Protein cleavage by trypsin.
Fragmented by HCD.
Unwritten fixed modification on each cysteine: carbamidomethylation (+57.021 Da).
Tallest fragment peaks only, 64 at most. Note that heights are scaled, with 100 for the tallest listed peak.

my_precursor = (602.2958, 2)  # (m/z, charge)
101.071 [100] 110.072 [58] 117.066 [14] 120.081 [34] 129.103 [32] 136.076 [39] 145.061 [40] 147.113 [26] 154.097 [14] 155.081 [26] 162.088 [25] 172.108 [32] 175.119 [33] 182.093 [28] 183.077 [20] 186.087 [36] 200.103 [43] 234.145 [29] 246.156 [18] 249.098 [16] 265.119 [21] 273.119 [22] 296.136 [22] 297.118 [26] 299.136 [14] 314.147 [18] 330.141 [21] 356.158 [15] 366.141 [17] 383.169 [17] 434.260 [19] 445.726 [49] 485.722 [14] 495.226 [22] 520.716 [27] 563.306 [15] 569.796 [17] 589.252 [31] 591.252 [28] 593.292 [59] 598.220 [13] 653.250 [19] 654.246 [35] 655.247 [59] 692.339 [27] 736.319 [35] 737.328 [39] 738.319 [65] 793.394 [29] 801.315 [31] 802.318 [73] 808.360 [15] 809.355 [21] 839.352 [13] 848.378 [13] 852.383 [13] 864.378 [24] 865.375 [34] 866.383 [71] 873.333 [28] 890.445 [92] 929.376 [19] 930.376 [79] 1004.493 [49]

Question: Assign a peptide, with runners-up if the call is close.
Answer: {"QANPTEESISK": "high"}

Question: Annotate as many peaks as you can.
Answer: a1 at 101.071, y1-H2O at 129.103, y1 at 147.113, a2 at 172.108, b2-H2O at 182.093, b2-NH3 at 183.077, b2 at 200.103, y2 at 234.145, b3-H2O at 296.136, b3-NH3 at 297.118, b3 at 314.147, y4 at 434.260, y8++ at 445.726, b5-NH3 at 495.226, y5 at 563.306, precursor-H2O++ at 593.292, y6 at 692.339, y7 at 793.394, b8-H2O at 839.352, y8 at 890.445, y9 at 1004.493

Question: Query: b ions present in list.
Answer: b2 and b3.